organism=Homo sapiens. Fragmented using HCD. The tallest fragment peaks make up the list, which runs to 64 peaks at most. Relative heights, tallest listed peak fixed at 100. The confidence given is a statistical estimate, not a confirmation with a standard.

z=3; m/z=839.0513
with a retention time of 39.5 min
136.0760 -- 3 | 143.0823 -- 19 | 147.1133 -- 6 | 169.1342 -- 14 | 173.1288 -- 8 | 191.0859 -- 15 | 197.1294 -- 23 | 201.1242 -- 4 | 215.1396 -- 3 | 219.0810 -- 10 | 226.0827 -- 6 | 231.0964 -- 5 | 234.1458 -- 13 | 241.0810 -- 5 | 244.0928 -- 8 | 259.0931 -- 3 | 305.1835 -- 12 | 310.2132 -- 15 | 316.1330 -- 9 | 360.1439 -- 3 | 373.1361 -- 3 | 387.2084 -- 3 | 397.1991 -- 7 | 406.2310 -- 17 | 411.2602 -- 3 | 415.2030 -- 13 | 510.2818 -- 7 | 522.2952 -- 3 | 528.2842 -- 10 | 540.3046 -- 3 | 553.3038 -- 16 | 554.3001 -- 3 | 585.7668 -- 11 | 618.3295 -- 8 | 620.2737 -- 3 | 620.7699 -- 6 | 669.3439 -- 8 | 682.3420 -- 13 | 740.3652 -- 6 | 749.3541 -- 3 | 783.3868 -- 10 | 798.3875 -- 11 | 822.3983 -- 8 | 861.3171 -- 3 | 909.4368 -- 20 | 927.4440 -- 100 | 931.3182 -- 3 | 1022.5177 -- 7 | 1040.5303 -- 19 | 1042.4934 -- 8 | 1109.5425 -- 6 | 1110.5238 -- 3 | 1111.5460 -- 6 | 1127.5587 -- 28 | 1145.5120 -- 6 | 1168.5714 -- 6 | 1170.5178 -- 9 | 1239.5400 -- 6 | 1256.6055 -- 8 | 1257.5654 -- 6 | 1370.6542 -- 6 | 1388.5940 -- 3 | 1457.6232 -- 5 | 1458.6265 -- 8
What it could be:
1. SMPVITEEEENESLSGTEFTASK	0.99
Elemental formula: C105H167N25O44S | Theoretical neutral mass: 2514.1319 Da | Precursor error: +0.0 ppm | Bond coverage: 16 of 22 | Neutral mass: 2514.132 Da | Residues whose order the peaks leave open: S1-M2, T6-E10, S15-G16
Marked peaks:
136.0760 -- 3 = ? | 143.0823 -- 19 = ? | 147.1133 -- 6 = y1 | 169.1342 -- 14 = internal PV-CO | 173.1288 -- 8 = internal SL-CO | 191.0859 -- 15 = a2 | 197.1294 -- 23 = internal PV | 201.1242 -- 4 = internal SL | 215.1396 -- 3 = internal IT | 219.0810 -- 10 = b2 | 226.0827 -- 6 = internal EN-H2O | 231.0964 -- 5 = internal TE | 234.1458 -- 13 = y2 | 241.0810 -- 5 = internal EE-H2O | 244.0928 -- 8 = internal EN | 259.0931 -- 3 = internal EE | 305.1835 -- 12 = y3 | 310.2132 -- 15 = internal PVI | 316.1330 -- 9 = b3 | 360.1439 -- 3 = internal TEE | 373.1361 -- 3 = internal EEN | 387.2084 -- 3 = a4 | 397.1991 -- 7 = ? | 406.2310 -- 17 = y4 | 411.2602 -- 3 = internal PVIT | 415.2030 -- 13 = b4 | 510.2818 -- 7 = b5-H2O | 522.2952 -- 3 = ? | 528.2842 -- 10 = b5 | 540.3046 -- 3 = internal PVITE | 553.3038 -- 16 = y5 | 554.3001 -- 3 = ? | 585.7668 -- 11 = ? | 618.3295 -- 8 = ? | 620.2737 -- 3 = ? | 620.7699 -- 6 = ? | 669.3439 -- 8 = internal PVITEE | 682.3420 -- 13 = y6 | 740.3652 -- 6 = b7-H2O | 749.3541 -- 3 = ? | 783.3868 -- 10 = y7 | 798.3875 -- 11 = ? | 822.3983 -- 8 = y8-H2O | 861.3171 -- 3 = ? | 909.4368 -- 20 = y9-H2O | 927.4440 -- 100 = y9 | 931.3182 -- 3 = ? | 1022.5177 -- 7 = y10-H2O | 1040.5303 -- 19 = y10 | 1042.4934 -- 8 = ? | 1109.5425 -- 6 = y11-H2O | 1110.5238 -- 3 = y11-NH3 | 1111.5460 -- 6 = ? | 1127.5587 -- 28 = y11 | 1145.5120 -- 6 = b10 | 1168.5714 -- 6 = ? | 1170.5178 -- 9 = ? | 1239.5400 -- 6 = ? | 1256.6055 -- 8 = y12 | 1257.5654 -- 6 = ? | 1370.6542 -- 6 = y13 | 1388.5940 -- 3 = b12 | 1457.6232 -- 5 = b13-H2O | 1458.6265 -- 8 = b13-H2O iso1